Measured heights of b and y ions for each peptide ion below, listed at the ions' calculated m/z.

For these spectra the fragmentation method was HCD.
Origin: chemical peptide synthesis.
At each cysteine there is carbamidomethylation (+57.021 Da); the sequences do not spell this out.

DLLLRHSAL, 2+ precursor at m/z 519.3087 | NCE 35
• 132.102   35 y1
• 203.139   10 y2
• 229.118   62 b2
• 290.171   3 y3
• 342.202   12 b3
• 348.711   6 y6^2
• 374.727   27 b6^2
• 405.253   19 y7^2
• 418.243   35 b7^2
• 427.230   10 y4
• 453.761   21 b8^2
• 461.795   10 y8^2
• 583.331   40 y5
• 611.388   28 b5
• 696.415   100 y6
• 748.446   23 b6
• 809.499   85 y7
• 835.478   5 b7
• 906.516   7 b8

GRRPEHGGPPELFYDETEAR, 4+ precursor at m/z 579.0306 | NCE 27
• 175.119   3 y1
• 246.156   5 y2
• 283.148   5 b8^3
• 315.499   2 b9^3
• 375.199   5 y3
• 390.864   10 b11^3
• 424.218   9 b8^2
• 428.558   11 b12^3
• 442.193   11 y7^2
• 472.744   2 b9^2
• 476.246   16 y4
• 477.581   2 b13^3
• 515.727   4 y8^2
• 570.278   9 b15^3
• 585.792   80 b11^2
• 605.289   19 y5
• 642.334   100 b12^2
• 715.868   71 b13^2
• 720.316   46 y6
• 762.354   2 y13^2
• 797.400   6 b14^2
• 854.913   5 b15^2
• 883.379   36 y7
• 919.434   3 b16^2
• 1030.448   10 y8

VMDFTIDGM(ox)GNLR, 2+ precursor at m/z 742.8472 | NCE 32
• 175.119   27 y1
• 231.116   30 b2
• 346.143   100 b3
• 606.303   26 y5
• 663.324   64 y6
• 778.351   81 y7
• 891.435   37 y8
• 992.483   60 y9
• 1254.578   23 y11